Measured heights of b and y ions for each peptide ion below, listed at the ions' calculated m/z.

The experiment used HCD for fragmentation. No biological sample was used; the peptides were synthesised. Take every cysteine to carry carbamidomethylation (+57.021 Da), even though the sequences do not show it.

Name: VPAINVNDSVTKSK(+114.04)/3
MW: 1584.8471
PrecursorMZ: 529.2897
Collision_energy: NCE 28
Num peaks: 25
197.128 5 b2
261.156 5 y1
268.166 6 b3
289.169 4 y4^2
338.703 5 y5^2
348.188 15 y2
381.250 8 b4
439.733 2 y7^2
476.283 13 y3
495.293 29 b5
496.754 2 y8^2
577.330 100 y4
594.361 20 b6
603.310 1 y10^2
676.399 28 y5
695.370 3 y12^2
708.404 10 b7
743.897 8 y13^2
763.431 15 y6
823.431 30 b8
878.458 13 y7
910.463 20 b9
992.501 6 y8
1009.531 3 b10
1091.569 3 y9

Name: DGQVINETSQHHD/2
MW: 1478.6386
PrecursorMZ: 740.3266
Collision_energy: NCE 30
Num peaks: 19
173.056 9 b2
271.104 10 y2
301.114 100 b3
400.183 56 b4
408.163 18 y3
484.197 4 y8^2
513.267 9 b5
536.221 3 y4
540.739 9 y9^2
590.273 10 y10^2
623.253 18 y5
654.302 3 y11^2
682.813 5 y12^2
724.301 26 y6
756.352 4 b7
853.344 18 y7
967.386 75 y8
1080.470 60 y9
1179.539 17 y10

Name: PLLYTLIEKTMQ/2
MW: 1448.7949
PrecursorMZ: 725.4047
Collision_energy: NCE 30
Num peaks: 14
147.076 48 y1
211.144 100 b2
278.117 12 y2
324.228 58 b3
487.292 14 b4
507.260 31 y4
588.339 12 b5
636.302 24 y5
701.423 11 b6
749.386 30 y6
862.470 16 y7
963.518 32 y8
1126.581 31 y9
1239.665 26 y10

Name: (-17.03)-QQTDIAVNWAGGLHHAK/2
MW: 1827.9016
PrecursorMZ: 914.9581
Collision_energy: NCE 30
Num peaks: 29
147.113 5 y1
218.150 10 y2
240.098 29 b2
341.146 12 b3
355.209 18 y3
456.173 100 b4
488.759 2 y9^2
492.268 17 y4
545.781 6 y10^2
569.257 61 b5
595.315 4 y11^2
605.352 2 y5
630.833 9 y12^2
640.294 56 b6
662.373 6 y6
687.375 9 y13^2
719.395 30 y7
739.362 9 b7
744.889 3 y14^2
790.432 33 y8
795.413 5 y15^2
841.905 4 b16^2
976.511 28 y9
1039.484 7 b9
1090.554 63 y10
1189.623 34 y11
1260.660 43 y12
1373.744 2 y13
1474.707 2 b14

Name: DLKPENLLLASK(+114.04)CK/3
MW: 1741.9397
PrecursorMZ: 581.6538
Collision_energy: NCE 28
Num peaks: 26
147.113 1 y1
229.118 2 b2
307.143 11 y2
318.660 3 y4^2
349.179 6 b6^2
354.179 8 y5^2
357.213 2 b3
405.721 16 b7^2
410.721 16 y6^2
462.263 15 b8^2
467.263 3 y7^2
518.805 4 b9^2
549.281 11 y3
554.324 2 b10^2
583.309 3 b5
636.313 52 y4
693.874 9 y11^2
697.352 46 b6
707.350 97 y5
757.922 7 y12^2
810.436 90 b7
820.435 100 y6
923.520 43 b8
933.519 14 y7
1036.604 6 b9
1107.641 1 b10

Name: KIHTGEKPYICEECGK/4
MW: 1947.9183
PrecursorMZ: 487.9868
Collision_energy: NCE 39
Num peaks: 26
147.113 21 y1
190.126 3 b3^2
204.134 53 y2
242.186 3 b2
269.161 2 b5^2
352.194 4 b9^3
364.165 100 y3
379.245 18 b3
391.644 3 y6^2
397.730 2 b7^2
446.256 3 b8^2
480.293 3 b4
493.208 37 y4
527.788 8 b9^2
578.244 3 y9^2
584.330 2 b10^2
622.250 41 y5
642.292 2 y10^2
666.357 18 b6
782.281 61 y6
785.847 2 y13^2
794.452 7 b7
895.365 9 y7
1054.568 1 b9
1058.428 4 y8
1155.481 10 y9

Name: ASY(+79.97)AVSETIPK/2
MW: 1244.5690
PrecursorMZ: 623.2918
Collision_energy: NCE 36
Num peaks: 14
147.113 13 y1
159.076 9 b2
244.166 100 y2
357.250 5 y3
402.106 39 b3
458.297 5 y4
473.143 24 b4
572.212 5 b5
587.340 3 y5
587.773 1 y10^2
674.372 20 y6
773.440 9 y7
844.477 10 y8
1087.507 4 y9

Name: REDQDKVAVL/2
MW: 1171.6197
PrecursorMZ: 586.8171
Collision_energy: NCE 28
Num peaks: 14
132.102 3 y1
231.170 19 y2
302.207 4 y3
386.683 8 b6^2
401.178 17 b3
436.217 57 b7^2
471.736 100 b8^2
521.270 81 b9^2
529.237 13 b4
529.371 4 y5
644.263 34 b5
772.358 39 b6
871.427 40 b7
942.464 34 b8

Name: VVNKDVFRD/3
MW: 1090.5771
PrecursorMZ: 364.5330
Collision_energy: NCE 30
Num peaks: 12
199.144 5 b2
219.111 1 y3^2
290.146 7 y2
390.206 20 y6^2
437.214 40 y3
447.227 34 y7^2
496.762 16 y8^2
536.283 56 y4
556.309 4 b5
651.310 100 y5
779.405 31 y6
893.448 11 y7

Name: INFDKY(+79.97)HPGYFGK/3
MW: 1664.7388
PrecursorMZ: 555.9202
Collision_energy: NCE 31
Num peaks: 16
147.113 52 y1
204.134 31 y2
228.134 53 b2
334.674 66 y6^2
351.203 26 y3
375.203 6 b3
499.710 9 b7^2
524.718 8 y8^2
571.287 28 y5
588.766 29 y9^2
646.279 45 y10^2
668.340 100 y6
719.813 91 y11^2
776.835 86 y12^2
998.413 25 b7
1291.551 6 y10